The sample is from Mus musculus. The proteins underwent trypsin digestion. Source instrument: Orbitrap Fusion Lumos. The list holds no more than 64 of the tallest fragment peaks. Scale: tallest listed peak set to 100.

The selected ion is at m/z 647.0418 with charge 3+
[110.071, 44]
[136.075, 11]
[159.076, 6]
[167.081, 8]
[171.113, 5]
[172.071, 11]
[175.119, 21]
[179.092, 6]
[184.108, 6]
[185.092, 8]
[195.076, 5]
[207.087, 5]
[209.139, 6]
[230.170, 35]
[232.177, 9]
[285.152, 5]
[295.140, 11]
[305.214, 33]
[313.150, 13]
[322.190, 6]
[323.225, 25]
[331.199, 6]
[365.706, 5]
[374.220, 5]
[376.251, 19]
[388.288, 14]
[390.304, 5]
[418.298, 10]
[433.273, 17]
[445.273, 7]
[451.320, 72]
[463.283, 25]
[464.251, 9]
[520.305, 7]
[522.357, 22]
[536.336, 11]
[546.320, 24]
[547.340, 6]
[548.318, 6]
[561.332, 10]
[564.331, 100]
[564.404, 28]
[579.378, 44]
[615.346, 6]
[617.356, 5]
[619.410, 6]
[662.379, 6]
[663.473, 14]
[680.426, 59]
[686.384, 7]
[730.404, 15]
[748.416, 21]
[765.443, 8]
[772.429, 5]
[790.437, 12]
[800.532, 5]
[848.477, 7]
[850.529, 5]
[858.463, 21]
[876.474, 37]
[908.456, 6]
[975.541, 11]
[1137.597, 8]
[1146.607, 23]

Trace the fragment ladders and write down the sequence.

The precursor sits at m/z 647.0418 with charge 3+, so the neutral mass is 1938.104 Da.

y ions: C-terminus first, starting mass water plus a proton (19.018):
y1 451.320: +432.302 = K(+304.21)
y2 522.357: +71.037 = A
y3 579.378: +57.021 = G
y4 680.426: +101.048 = T
y6 850.529: +170.103 = a gap consistent with A + V, or G + L/I
Last y ion to MH+: 1088.58 = unidentified residues

b ions read from the N-terminal end; the starting point is a proton (1.007):
b1 376.251: +375.244 = A with the terminal +304.21
b2 463.283: +87.032 = S
b3 564.331: +101.048 = T
b5 748.416: +184.085 = a gap consistent with P + S
b6 876.474: +128.058 = Q
b7 975.541: +99.067 = V
b9 1146.607: +171.066 = a gap consistent with G + N

Given the precursor mass, the b ion at 975.541 and the y ion at 850.529 break bonds that are 114.05 apart: N
Given the precursor mass, the b ion at 1146.607 and the y ion at 850.529 break bonds that are 57.02 apart: G
Given the precursor mass, the b ion at 1146.607 and the y ion at 680.426 break bonds that are 113.09 apart: L/I

Together the steps give [TMTpro]-AST[184.085]QVNGLTGAK[TMTpro], with each open stretch written as its mass. I and L are not distinguished.

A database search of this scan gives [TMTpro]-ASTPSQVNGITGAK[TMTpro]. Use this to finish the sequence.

184.085: PS, 184.085 by calculation
The whole peptide comes to 1938.103 Da, against 1938.104 measured.

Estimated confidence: almost certain
Peak identities: int. TG = 159.076, int. PS-H2O = 167.081, int. GI = 171.113, int. NG = 172.071, int. PS = 185.092, int. PSQ-H2O = 295.140, intact tag = 305.214, int. PSQ = 313.150, b1 = 376.251, b2-H2O = 445.273, y1 = 451.320, b2 = 463.283, y2 = 522.357, a3 = 536.336, b3-H2O = 546.320, b3 = 564.331, y3 = 579.378, y4 = 680.426, b5-H2O = 730.404, b5 = 748.416, a6 = 848.477, y6 = 850.529, b6-H2O = 858.463, b6 = 876.474, b7 = 975.541, b9 = 1146.607